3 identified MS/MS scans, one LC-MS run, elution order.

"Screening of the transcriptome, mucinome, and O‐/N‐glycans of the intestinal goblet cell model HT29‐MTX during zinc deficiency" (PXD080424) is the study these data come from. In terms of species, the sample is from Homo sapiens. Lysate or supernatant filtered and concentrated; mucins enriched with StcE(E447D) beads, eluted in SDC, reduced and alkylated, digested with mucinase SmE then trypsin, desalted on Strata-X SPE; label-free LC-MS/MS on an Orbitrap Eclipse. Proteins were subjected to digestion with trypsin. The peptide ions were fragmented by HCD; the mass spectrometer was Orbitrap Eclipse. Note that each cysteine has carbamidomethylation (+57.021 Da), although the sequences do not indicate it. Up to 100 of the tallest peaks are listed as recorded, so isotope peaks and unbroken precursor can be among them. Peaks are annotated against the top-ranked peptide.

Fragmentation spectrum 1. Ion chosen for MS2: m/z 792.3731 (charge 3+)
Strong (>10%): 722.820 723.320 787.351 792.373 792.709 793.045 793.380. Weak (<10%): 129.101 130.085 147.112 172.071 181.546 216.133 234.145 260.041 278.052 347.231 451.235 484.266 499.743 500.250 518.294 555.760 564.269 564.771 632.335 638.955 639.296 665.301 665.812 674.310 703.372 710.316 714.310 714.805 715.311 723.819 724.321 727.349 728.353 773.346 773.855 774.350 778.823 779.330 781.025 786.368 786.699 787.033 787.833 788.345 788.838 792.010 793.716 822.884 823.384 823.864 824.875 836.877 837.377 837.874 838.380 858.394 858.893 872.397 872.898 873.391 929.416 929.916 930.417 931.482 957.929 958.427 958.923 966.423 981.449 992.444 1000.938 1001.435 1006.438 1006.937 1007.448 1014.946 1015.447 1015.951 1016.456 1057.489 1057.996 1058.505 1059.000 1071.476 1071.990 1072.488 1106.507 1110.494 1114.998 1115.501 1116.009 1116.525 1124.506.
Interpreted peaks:
y1 +K 147.112
y2 +S 234.145
y3 +L 347.231
y5 +GN 518.294
y6 +N 632.335
y7 +A 703.372
y9 +EV 931.482
y15++ 824.875
b4 484.266
b6 +QD 727.349
b8++ +RD 499.743
b9++ +E 564.269
b11++ +MA 665.301
b12++ +D 722.820
b13++ +E 787.351
b14++ +V 836.877
b15++ +A 872.397
b16++ +N 929.416
b17++ +G 957.929
b18++ +N 1014.946
b19++ +L 1071.476
b20++ +S 1114.998
y1-H2O 129.101
y1-NH3 130.085
y2-H2O 216.133
b6-NH3 710.316
b8-NH3 981.449
b9-NH3 1110.494
b9-NH3++ 555.760
b12-NH3++ 714.310
b13-NH3++ 778.823
b18-NH3++ 1006.438
precursor-H2O+++ 786.368
precursor-NH3+++ 786.699
precursor+++ 792.373
internal NG 172.071
b9++ iso1 564.771
b12++ iso1 723.320
b12++ iso2 723.819
b12++ iso3 724.321
b6 iso1 728.353
b13-NH3++ iso1 779.330
precursor-NH3+++ iso1 787.033
precursor+++ iso1 792.709
precursor+++ iso2 793.045
precursor+++ iso3 793.380
b14++ iso1 837.377
b14++ iso2 837.874
b14++ iso3 838.380
b15++ iso1 872.898
b16++ iso1 929.916
b16++ iso2 930.417
b17++ iso1 958.427
b17++ iso2 958.923
b18-NH3++ iso1 1006.937
b18-NH3++ iso2 1007.448
b18++ iso1 1015.447
b18++ iso2 1015.951
b18++ iso3 1016.456
b20++ iso1 1115.501
b20++ iso2 1116.009
Putative IDs: {"RQAQQDRDEMADEVANGNLSK": 0.99}

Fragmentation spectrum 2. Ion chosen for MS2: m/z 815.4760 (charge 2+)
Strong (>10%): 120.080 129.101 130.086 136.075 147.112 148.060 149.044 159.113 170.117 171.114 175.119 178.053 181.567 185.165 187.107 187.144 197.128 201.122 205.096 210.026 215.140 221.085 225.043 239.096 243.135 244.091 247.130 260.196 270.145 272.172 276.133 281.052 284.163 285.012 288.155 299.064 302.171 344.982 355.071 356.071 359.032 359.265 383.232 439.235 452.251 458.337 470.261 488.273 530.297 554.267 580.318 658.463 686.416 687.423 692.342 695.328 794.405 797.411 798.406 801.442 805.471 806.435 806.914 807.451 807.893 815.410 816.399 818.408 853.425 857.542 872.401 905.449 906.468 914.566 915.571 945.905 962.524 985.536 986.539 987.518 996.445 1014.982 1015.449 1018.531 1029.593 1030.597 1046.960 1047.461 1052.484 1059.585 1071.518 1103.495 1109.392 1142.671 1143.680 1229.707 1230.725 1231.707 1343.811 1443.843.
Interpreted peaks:
y1 +K 147.112
y2 +I 260.196
y3 +V 359.265
y4 +V 458.337
y8 857.542
y9 +G 914.566
y10 +D 1029.593
y11 +L 1142.671
y12 +S 1229.707
y14 +TL 1443.843
b2 +SV 187.107
b3 +T 288.155
b5 +LS 488.273
y1-H2O 129.101
y1-NH3 130.086
b3-H2O 270.145
b4-H2O 383.232
b5-H2O 470.261
a2 159.113
internal DGA 244.091
internal TLS-H2O 284.163
internal TLS 302.171
y9 iso1 915.571
y10 iso1 1030.597
y11 iso1 1143.680
Putative IDs: {"SVTLSLDGAQTVVVIK": 0.99}

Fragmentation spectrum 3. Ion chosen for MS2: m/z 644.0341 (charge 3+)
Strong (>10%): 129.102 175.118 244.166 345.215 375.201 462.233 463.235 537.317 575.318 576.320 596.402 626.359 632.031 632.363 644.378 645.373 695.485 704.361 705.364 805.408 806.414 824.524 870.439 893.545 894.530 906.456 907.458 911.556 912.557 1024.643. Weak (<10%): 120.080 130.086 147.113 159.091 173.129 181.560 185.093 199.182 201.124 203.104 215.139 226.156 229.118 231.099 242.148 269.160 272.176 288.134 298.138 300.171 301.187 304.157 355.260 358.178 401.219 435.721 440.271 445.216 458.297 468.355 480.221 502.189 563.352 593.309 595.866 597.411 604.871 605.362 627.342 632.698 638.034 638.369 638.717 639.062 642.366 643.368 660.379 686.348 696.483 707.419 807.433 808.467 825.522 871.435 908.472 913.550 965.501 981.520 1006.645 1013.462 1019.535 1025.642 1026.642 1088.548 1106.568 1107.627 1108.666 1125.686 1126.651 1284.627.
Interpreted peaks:
y1 +R 175.118
y2 +E 304.157
y3 +A 375.201
y4 +S 462.233
y5 +L 575.318
y6 +E 704.361
y7 +T 805.408
y8 +T 906.456
y9 +L 1019.535
y10 +S 1106.568
b4 468.355
b5 +Q 596.402
b6 +V 695.485
b7 +E 824.524
b8 +S 911.556
b9 +L 1024.643
b10 +T 1125.686
b10++ 563.352
y3-NH3 358.178
y6-H2O 686.348
y8-NH3++ 445.216
y10-H2O 1088.548
b8-H2O 893.545
b8-NH3 894.530
b9-H2O 1006.645
b10-NH3 1108.666
b11-H2O++ 604.871
b11-NH3++ 605.362
precursor-H2O+++ 638.034
internal SL-CO 173.129
internal TT-H2O 185.093
internal SL 201.124
internal TT 203.104
internal LT 215.139
internal VE 229.118
internal TE 231.099
internal LQ 242.148
y4 iso1 463.235
y5 iso1 576.320
b5 iso1 597.411
precursor-H2O+++ iso1 638.369
b6 iso1 696.483
y6 iso1 705.364
y7 iso1 806.414
b7 iso1 825.522
y8 iso1 907.458
b8 iso1 912.557
b9 iso1 1025.642
b9 iso2 1026.642
Putative IDs: {"KLLLQVESLTTELSAER": 0.99}